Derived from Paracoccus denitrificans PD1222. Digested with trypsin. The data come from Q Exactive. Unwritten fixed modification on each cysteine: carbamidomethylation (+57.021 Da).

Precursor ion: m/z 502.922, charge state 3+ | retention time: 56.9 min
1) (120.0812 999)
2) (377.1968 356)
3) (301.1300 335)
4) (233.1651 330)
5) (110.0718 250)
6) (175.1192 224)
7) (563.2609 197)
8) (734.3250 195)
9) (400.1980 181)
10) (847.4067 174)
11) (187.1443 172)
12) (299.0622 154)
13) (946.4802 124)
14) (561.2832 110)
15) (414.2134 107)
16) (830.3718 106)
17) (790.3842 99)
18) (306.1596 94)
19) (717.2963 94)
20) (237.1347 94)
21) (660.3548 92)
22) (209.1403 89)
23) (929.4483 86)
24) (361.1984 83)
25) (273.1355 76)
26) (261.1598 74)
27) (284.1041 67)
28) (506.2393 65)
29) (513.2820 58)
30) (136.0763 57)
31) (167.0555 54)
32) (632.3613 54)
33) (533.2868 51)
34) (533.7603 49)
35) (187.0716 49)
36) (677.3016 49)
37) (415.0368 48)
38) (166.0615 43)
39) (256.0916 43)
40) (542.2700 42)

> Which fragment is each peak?
  175.12 y1
  306.16 y2
  377.20 y3
  506.24 y4
  563.26 y5
  677.30 y6
  734.33 y7
  847.41 y8
  946.48 y9
  542.27 y10²⁺
  261.16 b2
  561.28 b4
  660.35 b5
  717.30 y7-NH3
  929.45 y9-NH3
  533.76 y10-NH3²⁺
  233.17 a2
  533.29 a4
  187.07 int(GE)
  209.14 int(HV-CO)
  237.13 int(HV)
  273.14 int(YH-CO)
  301.13 int(YH)
  400.20 int(YHV)
  414.21 int(LYH)
  513.28 int(LYHV)
  110.07 imm. H
  120.08 imm. F
  136.08 imm. Y

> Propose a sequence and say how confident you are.
FLYHVLGNGEAMR
Chance of being right: 99%
Also possible: -

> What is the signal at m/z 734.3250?
m/z 734.3250 is identified as y7, representing the last 7 residues (GNGEAMR), charge 1+.

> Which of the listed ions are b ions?
b2, b4 and b5.

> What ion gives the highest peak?
The peak at m/z 120.0812 is the ion imm. F, which here means the immonium ion of phenylalanine.